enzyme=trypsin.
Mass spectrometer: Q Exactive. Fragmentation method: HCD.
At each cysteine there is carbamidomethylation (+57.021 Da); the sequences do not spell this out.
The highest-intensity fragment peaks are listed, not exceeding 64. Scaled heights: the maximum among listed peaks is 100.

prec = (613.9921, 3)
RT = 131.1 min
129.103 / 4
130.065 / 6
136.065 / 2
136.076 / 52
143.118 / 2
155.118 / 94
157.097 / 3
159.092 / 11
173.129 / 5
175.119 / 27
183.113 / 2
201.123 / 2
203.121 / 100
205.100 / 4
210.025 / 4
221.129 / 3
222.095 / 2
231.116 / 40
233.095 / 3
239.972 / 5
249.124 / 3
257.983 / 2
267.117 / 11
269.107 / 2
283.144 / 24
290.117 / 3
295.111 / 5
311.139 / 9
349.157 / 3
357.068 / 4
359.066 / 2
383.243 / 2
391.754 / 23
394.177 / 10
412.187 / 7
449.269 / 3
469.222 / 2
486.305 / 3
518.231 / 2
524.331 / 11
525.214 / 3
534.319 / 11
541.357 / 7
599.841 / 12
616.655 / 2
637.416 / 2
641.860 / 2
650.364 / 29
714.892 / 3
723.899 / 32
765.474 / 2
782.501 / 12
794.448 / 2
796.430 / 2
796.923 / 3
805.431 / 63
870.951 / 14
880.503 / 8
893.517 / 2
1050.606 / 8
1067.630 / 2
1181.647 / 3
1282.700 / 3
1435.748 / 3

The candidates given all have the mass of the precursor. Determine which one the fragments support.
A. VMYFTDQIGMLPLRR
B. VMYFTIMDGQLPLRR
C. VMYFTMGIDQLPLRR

VMYFTMGIDQLPLRR, labeled C. Looking at matched b and y ions, we get 9 for A, 11 for B and 14 for C.

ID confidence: confident
Peak labels:
136.076  imm Y
175.119  y1
203.121  a2
205.100  int. TM-CO
221.129  int. FT-CO
231.116  b2
233.095  int. TM
249.124  int. FT
267.117  int. MY-CO
283.144  int. YF-CO
290.117  int. TMG
295.111  int. MY
311.139  int. YF
383.243  y6-NH3++
391.754  y6++
394.177  b3
412.187  int. YFT
449.269  y7++
524.331  y4-NH3
534.319  y9++
541.357  y4
599.841  y10++
637.416  y5-NH3
650.364  y11++
714.892  y12-H2O++
723.899  y12++
765.474  y6-NH3
782.501  y6
796.430  y13-H2O++
796.923  y13-NH3++
805.431  y13++
870.951  y14++
880.503  y7-NH3
1050.606  y9-NH3
1067.630  y9
1181.647  y10-NH3
1282.700  y11-NH3